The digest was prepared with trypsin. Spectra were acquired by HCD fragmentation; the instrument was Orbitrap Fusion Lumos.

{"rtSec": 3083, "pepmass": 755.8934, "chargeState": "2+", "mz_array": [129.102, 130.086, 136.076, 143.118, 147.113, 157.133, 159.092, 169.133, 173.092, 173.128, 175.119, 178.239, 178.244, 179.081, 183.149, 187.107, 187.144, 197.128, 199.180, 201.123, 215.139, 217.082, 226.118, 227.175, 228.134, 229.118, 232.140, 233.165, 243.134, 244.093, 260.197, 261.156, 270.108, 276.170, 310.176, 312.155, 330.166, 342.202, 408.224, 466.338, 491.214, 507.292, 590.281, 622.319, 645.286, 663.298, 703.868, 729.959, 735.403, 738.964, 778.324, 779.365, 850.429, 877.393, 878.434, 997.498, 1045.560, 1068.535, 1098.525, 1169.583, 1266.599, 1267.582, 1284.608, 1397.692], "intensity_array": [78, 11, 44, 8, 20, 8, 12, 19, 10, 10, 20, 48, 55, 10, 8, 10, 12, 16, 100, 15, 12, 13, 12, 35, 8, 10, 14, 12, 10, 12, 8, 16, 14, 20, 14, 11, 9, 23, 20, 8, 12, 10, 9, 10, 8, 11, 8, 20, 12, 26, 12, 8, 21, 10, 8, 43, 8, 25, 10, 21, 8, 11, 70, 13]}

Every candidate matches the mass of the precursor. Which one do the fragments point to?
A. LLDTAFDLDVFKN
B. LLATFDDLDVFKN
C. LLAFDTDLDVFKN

The peptide is LLDTAFDLDVFKN (A).

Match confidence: 99%
Explained peaks: 261.156 [y2], 408.224 [y3], 507.292 [y4], 622.319 [y5], 735.403 [y6], 850.429 [y7], 997.498 [y8], 1068.535 [y9], 1169.583 [y10], 1284.608 [y11], 1397.692 [y12], 227.175 [b2], 342.202 [b3], 1266.599 [y11-H2O], 1267.582 [y11-NH3], 199.180 [a2], 312.155 [int(LDT-H2O)], 330.166 [int(LDT)], 491.214 [int(FDLD)]